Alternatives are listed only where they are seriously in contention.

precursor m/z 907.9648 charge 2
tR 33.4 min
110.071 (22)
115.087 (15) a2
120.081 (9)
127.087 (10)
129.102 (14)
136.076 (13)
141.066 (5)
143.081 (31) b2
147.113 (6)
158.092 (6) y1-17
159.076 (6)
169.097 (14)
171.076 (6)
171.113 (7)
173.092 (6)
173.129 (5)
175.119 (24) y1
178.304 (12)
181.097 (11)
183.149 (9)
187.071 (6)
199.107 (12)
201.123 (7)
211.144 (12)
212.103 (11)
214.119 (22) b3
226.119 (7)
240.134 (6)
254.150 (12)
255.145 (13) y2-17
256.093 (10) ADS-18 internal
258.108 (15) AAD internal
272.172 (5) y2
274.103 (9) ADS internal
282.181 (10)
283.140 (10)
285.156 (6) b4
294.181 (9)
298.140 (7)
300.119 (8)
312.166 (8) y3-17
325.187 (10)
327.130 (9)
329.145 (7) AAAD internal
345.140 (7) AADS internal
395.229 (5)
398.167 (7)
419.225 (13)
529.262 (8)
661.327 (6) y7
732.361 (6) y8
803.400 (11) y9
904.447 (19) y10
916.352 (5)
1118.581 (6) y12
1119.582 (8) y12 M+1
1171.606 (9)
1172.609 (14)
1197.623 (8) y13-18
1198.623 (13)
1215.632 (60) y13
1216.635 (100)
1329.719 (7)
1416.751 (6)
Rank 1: AAAADSLPTITAATGSSGPR (almost certain)
Modifications: none
Molecular formula: C75H127N23O29
Calculated monoisotopic mass: 1813.9170 Da
Mass error: -1.1 ppm
Intensity explained: 39%
Bonds covered: 11 of 19
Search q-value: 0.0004
Source protein: TOM1-like protein 2 (O3P69_014361, A0AAW0TAU5)
Species: Scylla paramamosain
Stretches of unproven order: D5-L7, T9-I10, T14-G18

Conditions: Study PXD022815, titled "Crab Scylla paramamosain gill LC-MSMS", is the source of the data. The sample originates from Scylla paramamosain. For digestion, trypsin was used. Mass spectrometer Orbitrap Fusion Lumos, fragmentation HCD.